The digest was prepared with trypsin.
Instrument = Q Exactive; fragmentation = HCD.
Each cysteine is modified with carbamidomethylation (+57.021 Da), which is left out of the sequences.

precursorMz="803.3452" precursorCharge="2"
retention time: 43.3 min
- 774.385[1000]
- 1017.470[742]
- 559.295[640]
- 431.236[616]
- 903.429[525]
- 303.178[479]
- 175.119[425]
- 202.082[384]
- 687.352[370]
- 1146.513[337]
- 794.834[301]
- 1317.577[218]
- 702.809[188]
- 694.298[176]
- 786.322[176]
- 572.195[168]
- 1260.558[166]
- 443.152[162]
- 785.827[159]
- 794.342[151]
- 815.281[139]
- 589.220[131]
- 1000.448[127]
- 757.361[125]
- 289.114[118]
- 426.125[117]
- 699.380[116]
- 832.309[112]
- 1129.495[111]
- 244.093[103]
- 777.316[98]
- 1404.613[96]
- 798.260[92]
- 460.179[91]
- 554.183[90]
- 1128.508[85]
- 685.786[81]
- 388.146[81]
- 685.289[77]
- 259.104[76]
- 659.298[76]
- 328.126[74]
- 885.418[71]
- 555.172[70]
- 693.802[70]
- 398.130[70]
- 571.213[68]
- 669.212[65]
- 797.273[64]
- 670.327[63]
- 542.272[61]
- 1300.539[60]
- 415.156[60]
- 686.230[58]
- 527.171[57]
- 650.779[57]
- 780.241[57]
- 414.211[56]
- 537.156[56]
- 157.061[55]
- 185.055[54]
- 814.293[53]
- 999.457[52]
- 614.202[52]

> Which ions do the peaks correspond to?
ion	m/z
y6	774.385
y8	1017.470
y4	559.295
y3	431.236
y7	903.429
y2	303.178
y1	175.119
b2	202.082
y5	687.352
y9	1146.513
precursor-NH3++	794.834
y11	1317.577
y12++	702.809
y12-NH3++	694.298
b6-NH3	572.195
y10	1260.558
b5-NH3	443.152
precursor-H2O++	794.342
b8-NH3	815.281
b6	589.220
y8-NH3	1000.448
y6-NH3	757.361
b3	289.114
b8	832.309
y9-NH3	1129.495
internal NE	244.093
y12	1404.613
b5	460.179
y9-H2O	1128.508
internal SGNE	388.146
internal NSG	259.104
y11++	659.298
b4-H2O	328.126
y7-H2O	885.418
y12-H2O++	693.802
b6-H2O	571.213
y5-NH3	670.327
y4-NH3	542.272
internal GNEN	415.156
y11-NH3++	650.779
y3-NH3	414.211
b2-NH3	185.055
b8-H2O	814.293
y8-H2O	999.457

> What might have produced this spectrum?
SNSGNENESQQQQR
ID confidence: 0.99